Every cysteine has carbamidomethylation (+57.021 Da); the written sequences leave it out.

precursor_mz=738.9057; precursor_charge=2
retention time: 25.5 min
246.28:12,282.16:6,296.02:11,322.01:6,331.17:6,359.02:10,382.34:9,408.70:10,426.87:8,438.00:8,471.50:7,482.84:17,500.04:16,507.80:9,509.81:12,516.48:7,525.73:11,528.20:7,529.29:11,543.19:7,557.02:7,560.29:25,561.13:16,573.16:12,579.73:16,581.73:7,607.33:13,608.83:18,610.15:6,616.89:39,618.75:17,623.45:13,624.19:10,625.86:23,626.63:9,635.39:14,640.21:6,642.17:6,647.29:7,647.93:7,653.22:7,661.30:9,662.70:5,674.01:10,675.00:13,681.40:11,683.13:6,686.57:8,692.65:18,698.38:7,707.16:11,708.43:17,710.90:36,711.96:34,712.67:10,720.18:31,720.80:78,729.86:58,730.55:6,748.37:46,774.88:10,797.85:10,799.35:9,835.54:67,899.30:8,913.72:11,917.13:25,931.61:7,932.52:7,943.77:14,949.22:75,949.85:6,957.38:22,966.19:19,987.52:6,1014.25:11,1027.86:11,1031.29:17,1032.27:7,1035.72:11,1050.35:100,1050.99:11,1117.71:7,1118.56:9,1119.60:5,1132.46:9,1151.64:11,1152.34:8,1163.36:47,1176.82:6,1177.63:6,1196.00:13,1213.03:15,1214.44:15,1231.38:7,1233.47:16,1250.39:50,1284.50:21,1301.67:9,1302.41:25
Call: IISITNSSTNSLAR
Match probability: 0.99
Not ruled out: nothing close
PTMs: none; Elemental formula: C61H109N19O23; Protein match: RpiR family transcriptional regulator (C8U37_12049, A0A2T5IDC1); Location: 188-201; Organism: Trichococcus patagoniensis; Measured neutral mass: 1475.797 Da; Stretches of unproven order: none
Marked peaks:
y3 359.02
y5 560.29
y6 661.30
y7 748.37
y8 835.54
y9 949.22
y10 1050.35
y10²⁺ 525.73
y11 1163.36
y12 1250.39
y12²⁺ 625.86
b5 528.20
b6 642.17
b9 917.13
b10 1031.29
b12 1231.38
b13 1302.41
y5-NH3 543.19
b3-H2O 296.02
b6-H2O 624.19
b9-H2O 899.30
b10-NH3 1014.25
b12-NH3 1214.44
b13-H2O 1284.50
a5 500.04
p-H2O²⁺ 729.86

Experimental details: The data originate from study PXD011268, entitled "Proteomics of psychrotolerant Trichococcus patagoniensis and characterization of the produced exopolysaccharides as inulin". This one is from Trichococcus patagoniensis. Sample conditions: strain: DSM 18806T; material: cells; treatment: growth at 30 °C; extract: French press lysate, in-gel tryptic digest; fraction: gel slice c. The peptides come from proteins digested with trypsin. How were the spectra acquired? On LTQ Orbitrap, using CID. Fragment tolerance: 0.5 m/z.